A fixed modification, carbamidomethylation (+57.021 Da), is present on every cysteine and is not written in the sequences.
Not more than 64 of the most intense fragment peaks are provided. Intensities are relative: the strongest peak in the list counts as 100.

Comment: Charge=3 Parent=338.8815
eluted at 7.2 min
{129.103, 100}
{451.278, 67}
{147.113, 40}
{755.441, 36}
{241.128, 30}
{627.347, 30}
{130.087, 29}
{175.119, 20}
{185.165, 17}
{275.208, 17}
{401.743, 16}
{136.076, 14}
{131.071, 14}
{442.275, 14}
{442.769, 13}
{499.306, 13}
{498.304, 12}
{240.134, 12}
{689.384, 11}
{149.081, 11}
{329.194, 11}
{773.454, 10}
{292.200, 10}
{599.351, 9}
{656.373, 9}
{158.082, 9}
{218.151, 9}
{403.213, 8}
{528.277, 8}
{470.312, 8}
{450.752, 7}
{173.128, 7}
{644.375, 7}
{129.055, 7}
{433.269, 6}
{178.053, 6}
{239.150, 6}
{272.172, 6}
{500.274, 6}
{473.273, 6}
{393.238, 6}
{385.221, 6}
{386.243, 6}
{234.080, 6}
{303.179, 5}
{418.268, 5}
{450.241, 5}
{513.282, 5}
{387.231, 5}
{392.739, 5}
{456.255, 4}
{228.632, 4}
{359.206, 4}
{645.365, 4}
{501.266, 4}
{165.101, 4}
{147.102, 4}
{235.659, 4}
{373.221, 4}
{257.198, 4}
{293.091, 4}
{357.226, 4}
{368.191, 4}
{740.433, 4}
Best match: LVRELEKK
Confidence: firm, 99%
PTMs: none
Chemical formula: C45H83N13O13
Share of listed intensity explained: 48%
Bond coverage: 5 of 7
Species: Mus musculus
Precursor neutral mass: 1013.623 Da
Order taken from the database: R3-E4, L5-E6
Peak assignments: 129.103 = y1-H2O, 451.278 = y7++, 147.113 = y1, 130.087 = y1-NH3, 185.165 = a2, 275.208 = y2, 401.743 = y6++, 442.275 = y7-H2O++, 442.769 = y7-NH3++, 498.304 = b4, 528.277 = int RELE, 470.312 = a4, 500.274 = int ELEK, 385.221 = int VRE, 386.243 = y3-H2O, 392.739 = y6-H2O++, 257.198 = y2-H2O, 740.433 = b6

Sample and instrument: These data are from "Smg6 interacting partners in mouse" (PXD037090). Organism of origin: Mus musculus. Experimental condition: material: testis lysate; treatment: immunoprecipitation with anti-SMG6. Digestion: trypsin. Run on LTQ Orbitrap Elite, fragmented with HCD.